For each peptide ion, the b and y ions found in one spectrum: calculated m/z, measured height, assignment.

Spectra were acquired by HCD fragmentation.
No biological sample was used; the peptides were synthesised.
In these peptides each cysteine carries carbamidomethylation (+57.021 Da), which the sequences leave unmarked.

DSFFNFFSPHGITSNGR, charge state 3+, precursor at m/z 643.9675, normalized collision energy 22
203.066: 6 [b2]
350.135: 15 [b3]
421.217: 15 [y8++]
469.744: 13 [y9++]
497.203: 5 [b4]
513.260: 38 [y10++]
534.263: 3 [y5]
586.794: 44 [y11++]
611.246: 3 [b5]
660.328: 40 [y12++]
704.369: 4 [y7]
717.350: 98 [y13++]
758.314: 5 [b6]
790.884: 100 [y14++]
864.418: 28 [y15++]
905.383: 3 [b7]
938.480: 4 [y9]
1025.512: 2 [y10]

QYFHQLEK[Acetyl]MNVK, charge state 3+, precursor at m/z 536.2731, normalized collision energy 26
147.113: 28 [y1]
246.181: 13 [y2]
292.129: 3 [b2]
331.189: 16 [y5++]
360.224: 15 [y3]
395.710: 4 [y6++]
452.252: 3 [y7++]
491.265: 60 [y4]
516.281: 4 [y8++]
576.257: 11 [b4]
584.811: 28 [y9++]
658.345: 73 [y10++]
661.370: 100 [y5]
739.877: 32 [y11++]
790.413: 82 [y6]
903.497: 32 [y7]
946.442: 28 [b7]
1031.555: 16 [y8]

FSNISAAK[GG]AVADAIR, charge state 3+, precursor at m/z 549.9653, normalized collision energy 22
175.119: 5 [y1]
235.108: 21 [b2]
273.156: 1 [y5++]
288.203: 3 [y2]
322.690: 7 [y6++]
349.151: 18 [b3]
358.208: 2 [y7++]
359.240: 7 [y3]
462.235: 20 [b4]
467.243: 8 [b8++]
474.267: 29 [y4]
479.277: 18 [y8++]
502.762: 12 [b9++]
514.796: 18 [y9++]
545.304: 100 [y5]
549.267: 7 [b5]
552.296: 14 [b10++]
587.814: 5 [b11++]
593.831: 75 [y11++]
620.304: 7 [b6]
644.373: 40 [y6]
650.373: 23 [y12++]
680.846: 2 [b13++]
691.341: 12 [b7]
707.394: 60 [y13++]
715.410: 37 [y7]
750.910: 37 [y14++]
933.479: 3 [b8]
957.548: 2 [y8]
1004.516: 12 [b9]
1028.585: 2 [y9]
1099.622: 1 [y10]
1186.654: 2 [y11]

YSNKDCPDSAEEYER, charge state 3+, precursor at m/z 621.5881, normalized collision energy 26
175.119: 14 [y1]
251.103: 29 [b2]
304.162: 11 [y2]
363.159: 3 [y5++]
384.653: 5 [b6++]
398.677: 5 [y6++]
433.179: 4 [b7++]
442.193: 2 [y7++]
467.225: 40 [y3]
490.693: 31 [b8++]
493.241: 3 [b4]
534.209: 22 [b9++]
548.233: 35 [y9++]
569.727: 10 [b10++]
596.267: 64 [y4]
608.267: 9 [b5]
628.248: 5 [y10++]
634.248: 7 [b11++]
698.770: 3 [b12++]
725.310: 100 [y5]
749.809: 16 [y12++]
768.298: 42 [b6]
796.347: 57 [y6]
806.831: 63 [y13++]
850.347: 90 [y14++]
883.379: 61 [y7]
980.378: 15 [b8]
998.406: 18 [y8]
1067.410: 6 [b9]
1095.459: 20 [y9]
1138.447: 5 [b10]
1255.490: 6 [y10]
1370.516: 6 [y11]

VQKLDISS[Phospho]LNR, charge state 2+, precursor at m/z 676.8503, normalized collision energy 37
175.119: 60 [y1]
228.134: 100 [b2]
289.162: 18 [y2]
402.246: 30 [y3]
469.313: 36 [b4]
563.287: 13 [y9++]
584.340: 15 [b5]
884.387: 23 [y7]
1125.566: 15 [y9]

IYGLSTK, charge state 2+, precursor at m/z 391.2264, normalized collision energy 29
147.113: 29 [y1]
248.160: 26 [y2]
277.155: 7 [b2]
334.176: 8 [b3]
334.684: 2 [y6++]
335.193: 40 [y3]
448.277: 8 [y4]
505.298: 100 [y5]
668.361: 97 [y6]